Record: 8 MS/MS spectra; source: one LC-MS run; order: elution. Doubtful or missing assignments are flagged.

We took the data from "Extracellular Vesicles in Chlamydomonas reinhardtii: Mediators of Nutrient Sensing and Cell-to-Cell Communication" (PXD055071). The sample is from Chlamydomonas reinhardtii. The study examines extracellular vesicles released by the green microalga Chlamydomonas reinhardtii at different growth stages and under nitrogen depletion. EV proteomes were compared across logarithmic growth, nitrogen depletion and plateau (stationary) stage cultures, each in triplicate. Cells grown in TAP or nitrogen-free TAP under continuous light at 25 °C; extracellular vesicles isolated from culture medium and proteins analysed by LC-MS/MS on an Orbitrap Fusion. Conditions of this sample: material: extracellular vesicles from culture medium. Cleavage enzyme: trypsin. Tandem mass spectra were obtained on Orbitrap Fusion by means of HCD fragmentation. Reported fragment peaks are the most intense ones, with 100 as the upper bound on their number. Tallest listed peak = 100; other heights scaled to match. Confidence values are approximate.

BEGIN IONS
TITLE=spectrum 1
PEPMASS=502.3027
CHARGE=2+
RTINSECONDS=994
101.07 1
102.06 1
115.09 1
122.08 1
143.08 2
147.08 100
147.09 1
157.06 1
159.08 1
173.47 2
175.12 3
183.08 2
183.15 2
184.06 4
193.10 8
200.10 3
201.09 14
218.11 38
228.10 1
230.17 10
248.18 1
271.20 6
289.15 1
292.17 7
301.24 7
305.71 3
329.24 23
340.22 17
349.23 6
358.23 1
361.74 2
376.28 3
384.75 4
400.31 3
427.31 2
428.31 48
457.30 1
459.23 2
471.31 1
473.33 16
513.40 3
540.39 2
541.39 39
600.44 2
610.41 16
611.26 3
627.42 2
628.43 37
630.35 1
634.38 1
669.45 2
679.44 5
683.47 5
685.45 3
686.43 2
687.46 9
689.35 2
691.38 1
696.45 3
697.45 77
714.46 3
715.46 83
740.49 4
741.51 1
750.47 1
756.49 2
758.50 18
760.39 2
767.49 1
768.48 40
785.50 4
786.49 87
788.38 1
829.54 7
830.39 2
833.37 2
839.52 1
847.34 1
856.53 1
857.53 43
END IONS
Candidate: (+229.16)-VVLSSAAQ, firm
Modified residues: a TMT 6/10/11-plex tag on the N-terminus | Formula: C41[13C]4H79N10[15N]O14 | Monoisotopic mass: 1002.5913 Da | Error: -0.4 ppm
Peak labels: imm(Q) at 101.07, internal AA-CO at 115.09, internal AA at 143.08, y1 at 147.08, internal SA at 159.08, y2-H2O at 200.10, y2-NH3 at 201.09, y2 at 218.11, cleaved tag at 230.17, y3 at 289.15, a1 at 301.24, b1 at 329.24, a2 at 400.31, b2 at 428.31, a3 at 513.40, b3 at 541.39, b4-H2O at 610.41, b4 at 628.43, a5 at 687.46, b5-H2O at 697.45, b5 at 715.46, a6 at 758.50, b6-H2O at 768.48, b6 at 786.49, a7 at 829.54, b7-H2O at 839.52, b7 at 857.53

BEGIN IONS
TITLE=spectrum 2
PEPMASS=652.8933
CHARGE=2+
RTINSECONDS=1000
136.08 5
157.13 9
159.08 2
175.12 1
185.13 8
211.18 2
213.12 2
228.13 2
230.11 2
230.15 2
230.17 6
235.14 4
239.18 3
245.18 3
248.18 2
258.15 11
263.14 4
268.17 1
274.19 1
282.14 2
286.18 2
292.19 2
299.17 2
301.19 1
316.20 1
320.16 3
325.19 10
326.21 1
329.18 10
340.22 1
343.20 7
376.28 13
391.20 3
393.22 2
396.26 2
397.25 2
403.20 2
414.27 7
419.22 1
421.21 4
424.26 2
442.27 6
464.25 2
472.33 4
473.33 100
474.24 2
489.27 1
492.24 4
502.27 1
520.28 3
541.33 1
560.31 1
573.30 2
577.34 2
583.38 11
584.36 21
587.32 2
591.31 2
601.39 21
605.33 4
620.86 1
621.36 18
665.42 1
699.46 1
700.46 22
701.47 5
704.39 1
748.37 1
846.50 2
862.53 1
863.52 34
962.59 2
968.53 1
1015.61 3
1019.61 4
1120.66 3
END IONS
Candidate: AITGVYVQPK(+229.16), firm
Modified residues: a TMT 6/10/11-plex tag on K10 | Formula: C58[13C]4H102N13[15N]O16 | Monoisotopic mass: 1303.7703 Da | Error: +1.4 ppm
Peak labels: imm(Y) at 136.08, a2 at 157.13, internal TG at 159.08, b2 at 185.13, internal VQ at 228.13, cleaved tag at 230.17, internal VY-CO at 235.14, internal TGV at 258.15, internal VY at 263.14, b3-H2O at 268.17, b3 at 286.18, internal GVY at 320.16, b4-H2O at 325.19, b4 at 343.20, y1 at 376.28, internal YVQ at 391.20, a5 at 414.27, internal TGVY at 421.21, b5-H2O at 424.26, b5 at 442.27, y2 at 473.33, a6 at 577.34, y3-H2O at 583.38, y3-NH3 at 584.36, b6-H2O at 587.32, y3 at 601.39, b6 at 605.33, y4 at 700.46, y5-NH3 at 846.50, y5 at 863.52, y6 at 962.59, y7 at 1019.61, y8 at 1120.66

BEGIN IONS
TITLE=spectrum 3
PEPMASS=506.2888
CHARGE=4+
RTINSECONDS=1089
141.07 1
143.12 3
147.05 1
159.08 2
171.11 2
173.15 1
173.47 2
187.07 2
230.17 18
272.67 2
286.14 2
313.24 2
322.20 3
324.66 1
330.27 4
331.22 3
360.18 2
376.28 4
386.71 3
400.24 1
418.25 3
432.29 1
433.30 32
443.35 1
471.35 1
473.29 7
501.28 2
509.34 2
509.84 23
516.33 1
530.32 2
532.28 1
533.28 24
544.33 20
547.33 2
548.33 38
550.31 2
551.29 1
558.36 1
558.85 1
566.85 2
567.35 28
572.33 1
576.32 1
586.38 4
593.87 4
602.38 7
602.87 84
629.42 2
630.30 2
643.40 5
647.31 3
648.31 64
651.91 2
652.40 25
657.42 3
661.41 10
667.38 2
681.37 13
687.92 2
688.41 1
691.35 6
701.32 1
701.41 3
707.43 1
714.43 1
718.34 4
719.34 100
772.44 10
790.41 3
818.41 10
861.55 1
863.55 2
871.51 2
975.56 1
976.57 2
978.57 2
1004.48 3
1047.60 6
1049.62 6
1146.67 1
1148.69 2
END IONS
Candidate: (+229.16)-TSDN(+0.98)AVADK(+229.16)IDGK(+229.16), firm
Modified residues: a TMT 6/10/11-plex tag on the N-terminus, deamidation on N4, a TMT 6/10/11-plex tag on K9 and a TMT 6/10/11-plex tag on K13 | Formula: C78[13C]12H151N18[15N]3O30 | Monoisotopic mass: 2021.1249 Da | Error: +0.6 ppm | Source protein: Flagellar associated protein (CHLRE_02g081050v5, A0A2K3E0J7) | Organism: Chlamydomonas reinhardtii
Peak labels: internal AV-CO at 143.12, internal N(+0.98)A-CO at 159.08, internal AV at 171.11, internal N(+0.98)A at 187.07, cleaved tag at 230.17, internal N(+0.98)AV at 286.14, y4-H2O++ at 322.20, b1 at 331.22, y1 at 376.28, b2-H2O at 400.24, b2 at 418.25, y2 at 433.30, internal K(+229.16)I-CO at 443.35, internal K(+229.16)I at 471.35, internal DK(+229.16) at 473.29, y5++ at 509.84, y3-H2O at 530.32, b3 at 533.28, internal ADK(+229.16) at 544.33, y3 at 548.33, y6++ at 567.35, internal DK(+229.16)I at 586.38, y7-H2O++ at 593.87, y7++ at 602.87, b4-H2O at 630.30, y4-H2O at 643.40, b4 at 648.31, y8++ at 652.40, internal ADK(+229.16)I at 657.42, y4 at 661.41, b9++ at 681.37, y9++ at 687.92, a5 at 691.35, internal DK(+229.16)ID at 701.41, b5 at 719.34, a6 at 790.41, b6 at 818.41, b8 at 1004.48

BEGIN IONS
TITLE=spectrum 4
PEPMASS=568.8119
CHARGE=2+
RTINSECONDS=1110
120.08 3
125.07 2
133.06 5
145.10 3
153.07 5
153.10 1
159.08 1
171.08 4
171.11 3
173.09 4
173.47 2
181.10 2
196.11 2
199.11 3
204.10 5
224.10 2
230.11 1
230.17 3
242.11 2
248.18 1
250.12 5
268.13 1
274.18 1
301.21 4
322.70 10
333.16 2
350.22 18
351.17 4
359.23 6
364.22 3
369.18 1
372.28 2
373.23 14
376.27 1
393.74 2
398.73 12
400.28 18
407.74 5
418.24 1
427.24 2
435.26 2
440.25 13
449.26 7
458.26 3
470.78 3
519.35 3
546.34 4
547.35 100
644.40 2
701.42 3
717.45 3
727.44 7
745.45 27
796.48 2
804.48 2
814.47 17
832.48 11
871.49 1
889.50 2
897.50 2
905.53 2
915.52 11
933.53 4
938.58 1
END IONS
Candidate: (+229.16)-AVFPTSTAGG, firm
Modified residues: a TMT 6/10/11-plex tag on the N-terminus | Formula: C48[13C]4H82N11[15N]O16 | Monoisotopic mass: 1135.6076 Da | Error: +1.4 ppm | Source protein: Pherophorin domain-containing protein (CHLRE_04g221450v5, A0A2K3DUA6) | Organism: Chlamydomonas reinhardtii
Peak labels: imm(F) at 120.08, y2 at 133.06, internal TA-CO at 145.10, internal PT-CO at 171.11, internal TA at 173.09, internal PT-H2O at 181.10, internal PT at 199.11, y3 at 204.10, internal TAG at 230.11, cleaved tag at 230.17, b1 at 301.21, a2 at 372.28, b2 at 400.28, a3 at 519.35, b3 at 547.35, b4 at 644.40, a5 at 717.45, b5-H2O at 727.44, b5 at 745.45, a6 at 804.48, b6-H2O at 814.47, b6 at 832.48, a7 at 905.53, b7-H2O at 915.52, b7 at 933.53

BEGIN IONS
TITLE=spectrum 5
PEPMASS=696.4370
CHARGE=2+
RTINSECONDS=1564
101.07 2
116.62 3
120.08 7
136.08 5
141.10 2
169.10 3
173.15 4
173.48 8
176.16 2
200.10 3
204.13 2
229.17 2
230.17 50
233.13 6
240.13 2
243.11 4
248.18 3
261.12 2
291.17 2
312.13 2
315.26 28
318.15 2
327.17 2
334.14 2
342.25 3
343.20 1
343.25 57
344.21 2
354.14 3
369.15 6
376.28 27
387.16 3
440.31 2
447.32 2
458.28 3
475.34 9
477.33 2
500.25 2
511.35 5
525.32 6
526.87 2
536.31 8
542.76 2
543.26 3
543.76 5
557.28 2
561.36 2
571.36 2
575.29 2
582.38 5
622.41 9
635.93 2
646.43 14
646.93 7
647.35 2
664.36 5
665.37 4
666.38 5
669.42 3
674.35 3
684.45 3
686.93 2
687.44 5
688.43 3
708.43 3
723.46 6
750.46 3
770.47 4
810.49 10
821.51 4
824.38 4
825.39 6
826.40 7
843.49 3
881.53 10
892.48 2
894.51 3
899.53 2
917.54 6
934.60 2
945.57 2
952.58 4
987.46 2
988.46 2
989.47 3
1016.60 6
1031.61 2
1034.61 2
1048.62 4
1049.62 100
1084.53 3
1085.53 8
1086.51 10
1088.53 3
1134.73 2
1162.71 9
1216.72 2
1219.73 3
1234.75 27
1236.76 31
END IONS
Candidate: (+229.16)-LPAASTFVK(+229.16), firm
Modified residues: a TMT 6/10/11-plex tag on the N-terminus and a TMT 6/10/11-plex tag on K9 | Formula: C60[13C]8H112N12[15N]2O16 | Monoisotopic mass: 1390.8590 Da | Error: +0.3 ppm
Peak labels: imm(F) at 120.08, internal PA-CO at 141.10, internal PA at 169.10, cleaved tag at 230.17, internal PAA at 240.13, a1 at 315.26, internal PAAS at 327.17, b1 at 343.25, y1 at 376.28, b2 at 440.31, y2 at 475.34, b3 at 511.35, y8++ at 525.32, internal PAASTF at 575.29, b4 at 582.38, y3 at 622.41, b5 at 669.42, precursor-H2O++ at 687.44, y4 at 723.46, b6 at 770.47, y5 at 810.49, y6 at 881.53, b7-H2O at 899.53, b7 at 917.54, y7 at 952.58, b8 at 1016.60, y8-H2O at 1031.61, y8 at 1049.62

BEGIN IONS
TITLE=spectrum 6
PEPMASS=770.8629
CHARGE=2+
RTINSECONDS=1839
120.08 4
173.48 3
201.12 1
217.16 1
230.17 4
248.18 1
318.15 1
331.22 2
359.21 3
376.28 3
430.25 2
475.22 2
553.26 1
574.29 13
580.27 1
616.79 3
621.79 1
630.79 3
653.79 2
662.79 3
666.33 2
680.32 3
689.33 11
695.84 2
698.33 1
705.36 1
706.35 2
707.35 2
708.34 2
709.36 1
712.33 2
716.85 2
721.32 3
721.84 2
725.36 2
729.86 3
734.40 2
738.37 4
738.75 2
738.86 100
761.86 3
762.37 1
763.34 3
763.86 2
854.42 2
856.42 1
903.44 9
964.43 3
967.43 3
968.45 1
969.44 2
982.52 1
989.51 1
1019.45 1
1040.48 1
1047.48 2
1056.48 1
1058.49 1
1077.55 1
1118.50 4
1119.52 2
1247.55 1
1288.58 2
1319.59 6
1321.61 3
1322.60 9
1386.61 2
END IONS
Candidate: none found

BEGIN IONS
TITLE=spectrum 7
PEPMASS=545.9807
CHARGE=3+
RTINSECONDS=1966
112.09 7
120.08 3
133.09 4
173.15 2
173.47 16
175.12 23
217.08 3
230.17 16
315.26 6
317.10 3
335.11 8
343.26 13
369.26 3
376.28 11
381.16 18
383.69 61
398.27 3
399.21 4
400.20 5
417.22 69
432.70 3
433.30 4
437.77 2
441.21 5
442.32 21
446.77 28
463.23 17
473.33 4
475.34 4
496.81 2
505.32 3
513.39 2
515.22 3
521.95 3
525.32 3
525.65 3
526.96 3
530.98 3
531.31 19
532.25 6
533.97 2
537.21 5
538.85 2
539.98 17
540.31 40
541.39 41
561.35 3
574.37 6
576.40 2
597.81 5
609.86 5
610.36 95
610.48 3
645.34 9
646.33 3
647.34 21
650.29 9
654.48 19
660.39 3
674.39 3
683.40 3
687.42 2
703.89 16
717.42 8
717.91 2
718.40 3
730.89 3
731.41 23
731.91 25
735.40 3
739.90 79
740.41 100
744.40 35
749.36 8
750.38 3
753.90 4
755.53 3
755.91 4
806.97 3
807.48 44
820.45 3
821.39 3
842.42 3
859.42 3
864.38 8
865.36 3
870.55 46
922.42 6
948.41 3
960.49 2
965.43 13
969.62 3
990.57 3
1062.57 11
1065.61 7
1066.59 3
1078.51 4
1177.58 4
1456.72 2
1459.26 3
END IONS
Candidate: (+229.16)-LVVITDVIDQNR + a sodium ion in place of a proton (+21.982 Da) (site open), good
Source protein: Large ribosomal subunit protein eL14 domain-containing protein (CHLRE_17g701200v5, A8IQE3) | Organism: Chlamydomonas reinhardtii
Peak labels: imm(R-NH3) at 112.09, y1 at 175.12, cleaved tag at 230.17, a1 at 315.26, b1 at 343.26, y3-H2O at 399.21, y3-NH3 at 400.20, y3 at 417.22, y7-NH3++ at 432.70, y7++ at 441.21, b2 at 442.32, a3 at 513.39, y4-NH3 at 515.22, y4 at 532.25, precursor-H2O+++ at 539.98, precursor-NH3+++ at 540.31, b3 at 541.39, y10++ at 597.81, y5 at 645.34, y11++ at 647.34, b4 at 654.48, y6 at 744.40, b5 at 755.53, y7-NH3 at 864.38, y8-NH3 at 965.43, y9-NH3 at 1078.51, y10-NH3 at 1177.58

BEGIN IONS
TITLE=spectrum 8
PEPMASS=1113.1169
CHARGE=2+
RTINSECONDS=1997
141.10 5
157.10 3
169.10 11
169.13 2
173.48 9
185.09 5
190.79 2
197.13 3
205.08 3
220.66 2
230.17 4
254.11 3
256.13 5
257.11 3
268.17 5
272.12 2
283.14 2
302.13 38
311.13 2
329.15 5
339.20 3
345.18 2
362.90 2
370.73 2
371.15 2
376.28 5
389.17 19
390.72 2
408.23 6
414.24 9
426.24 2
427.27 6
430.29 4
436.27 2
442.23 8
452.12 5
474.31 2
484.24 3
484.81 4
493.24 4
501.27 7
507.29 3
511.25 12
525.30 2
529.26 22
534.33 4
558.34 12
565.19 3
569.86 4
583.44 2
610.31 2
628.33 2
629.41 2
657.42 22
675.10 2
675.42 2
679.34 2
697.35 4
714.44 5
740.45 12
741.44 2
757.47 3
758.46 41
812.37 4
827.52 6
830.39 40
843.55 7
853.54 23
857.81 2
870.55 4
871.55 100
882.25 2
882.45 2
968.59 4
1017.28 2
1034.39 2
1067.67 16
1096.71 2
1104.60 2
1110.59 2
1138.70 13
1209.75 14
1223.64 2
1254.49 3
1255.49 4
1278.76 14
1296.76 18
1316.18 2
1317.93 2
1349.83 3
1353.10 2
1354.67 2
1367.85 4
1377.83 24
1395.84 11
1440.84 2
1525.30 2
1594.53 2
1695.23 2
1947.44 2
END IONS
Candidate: (+229.16)-SLQVTLPVAASVPSSGLSPAD, firm
Modified residues: a TMT 6/10/11-plex tag on the N-terminus | Formula: C95[13C]4H166N23[15N]O33 | Monoisotopic mass: 2224.2154 Da | Error: +1.7 ppm
Peak labels: internal PA-CO at 141.10, internal PS-CO at 157.10, internal PA at 169.10, internal PV-CO at 169.13, internal PS at 185.09, internal PV at 197.13, y2 at 205.08, cleaved tag at 230.17, internal PSS-H2O at 254.11, internal SPA at 256.13, internal PVA at 268.17, internal PSS at 272.12, y3 at 302.13, internal PSSG at 329.15, internal PVAA at 339.20, internal SSGL at 345.18, y4-H2O at 371.15, y4 at 389.17, b2 at 430.29, internal PSSGL at 442.23, y5-H2O at 484.24, internal PVAASV at 525.30, internal PSSGLS at 529.26, b3 at 558.34, b4 at 657.42, b5-H2O at 740.45, b5-NH3 at 741.44, b5 at 758.46, y9-H2O at 812.37, y9 at 830.39, a6 at 843.55, b6-H2O at 853.54, b6 at 871.55, b7 at 968.59, b8 at 1067.67, precursor-NH3++ at 1104.60, b9 at 1138.70, b10 at 1209.75, b11-H2O at 1278.76, b11 at 1296.76, y15 at 1354.67, a12 at 1367.85, b12-H2O at 1377.83, b12 at 1395.84